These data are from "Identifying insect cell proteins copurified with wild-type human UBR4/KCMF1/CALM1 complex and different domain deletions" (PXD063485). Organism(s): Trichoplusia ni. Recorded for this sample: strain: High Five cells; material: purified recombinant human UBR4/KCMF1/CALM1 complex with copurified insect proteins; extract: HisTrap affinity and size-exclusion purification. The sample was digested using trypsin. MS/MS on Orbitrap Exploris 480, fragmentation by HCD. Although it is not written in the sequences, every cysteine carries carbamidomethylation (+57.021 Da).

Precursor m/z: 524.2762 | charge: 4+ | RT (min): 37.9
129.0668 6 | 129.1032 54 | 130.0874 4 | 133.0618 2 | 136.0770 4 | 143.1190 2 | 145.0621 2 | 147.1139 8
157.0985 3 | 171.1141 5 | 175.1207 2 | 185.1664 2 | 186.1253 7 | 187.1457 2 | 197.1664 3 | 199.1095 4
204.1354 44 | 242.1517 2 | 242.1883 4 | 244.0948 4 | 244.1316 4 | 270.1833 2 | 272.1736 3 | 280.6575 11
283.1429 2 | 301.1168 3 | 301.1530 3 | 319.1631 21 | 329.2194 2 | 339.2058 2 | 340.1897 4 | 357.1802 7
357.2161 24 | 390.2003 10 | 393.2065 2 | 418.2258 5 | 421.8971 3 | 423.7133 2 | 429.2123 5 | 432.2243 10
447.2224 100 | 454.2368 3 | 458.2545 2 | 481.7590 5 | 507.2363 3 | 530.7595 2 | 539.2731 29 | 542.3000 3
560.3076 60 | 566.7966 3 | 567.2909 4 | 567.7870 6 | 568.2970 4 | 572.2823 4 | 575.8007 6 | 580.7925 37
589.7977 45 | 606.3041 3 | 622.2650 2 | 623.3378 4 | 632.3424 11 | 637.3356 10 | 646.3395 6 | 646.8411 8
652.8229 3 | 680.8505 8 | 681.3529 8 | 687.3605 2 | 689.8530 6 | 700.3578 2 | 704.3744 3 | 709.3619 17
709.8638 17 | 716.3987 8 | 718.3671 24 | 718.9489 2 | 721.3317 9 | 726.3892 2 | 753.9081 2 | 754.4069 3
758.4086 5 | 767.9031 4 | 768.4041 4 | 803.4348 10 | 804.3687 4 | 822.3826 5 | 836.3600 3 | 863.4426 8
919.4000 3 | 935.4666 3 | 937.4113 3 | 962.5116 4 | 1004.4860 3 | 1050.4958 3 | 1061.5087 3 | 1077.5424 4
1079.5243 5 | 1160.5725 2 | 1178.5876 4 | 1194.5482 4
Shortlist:
1) KIDPSQGHVDTISGVLGADGK (prob. 0.99)
Share of listed intensity explained: 81% | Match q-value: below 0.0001 | Protein: Protein 4.1 homolog isoform X1 (LOC113494423, A0A7E5VJS5) | Precursor neutral mass: 2093.076 Da | Residues the ladder does not order: K1-I2, P4-G7
Matched peaks: 147.1139: y1, 204.1354: y2, 319.1631: y3, 390.2003: y4, 447.2224: y5, 560.3076: y6, 280.6575: y6²⁺, 716.3987: y8, 803.4348: y9, 566.7966: y12²⁺, 242.1883: b2, 357.2161: b3, 726.3892: b7, 863.4426: b8, 432.2243: b8²⁺, 962.5116: b9, 481.7590: b9²⁺, 1077.5424: b10, 539.2731: b10²⁺, 1178.5876: b11, 589.7977: b11²⁺, 646.3395: b12²⁺, 689.8530: b13²⁺, 718.3671: b14²⁺, 767.9031: b15²⁺, 129.1032: y1-H2O, 130.0874: y1-NH3, 186.1253: y2-H2O, 301.1530: y3-H2O, 429.2123: y5-H2O, 542.3000: y6-H2O, 704.3744: y15-H2O²⁺, 768.4041: y16-H2O²⁺, 339.2058: b3-H2O, 340.1897: b3-NH3, 709.3619: b7-NH3, 423.7133: b8-NH3²⁺, 530.7595: b10-NH3²⁺, 1160.5725: b11-H2O, 580.7925: b11-H2O²⁺, 637.3356: b12-H2O²⁺, 680.8505: b13-H2O²⁺, 329.2194: a3, 129.0668: internal-GA, 143.1190: internal-LG-CO, 145.0621: internal-SG, 157.0985: internal-GV, 171.1141: internal-LG, 242.1517: internal-LGA, 244.0948: internal-GAD, 244.1316: internal-SGV, 270.1833: internal-GVL, 301.1168: internal-GADG, 357.1802: internal-LGAD, 507.2363: internal-PSQGH, 606.3041: internal-PSQGHV, 646.8411: b12²⁺+i, 681.3529: b13-H2O²⁺+i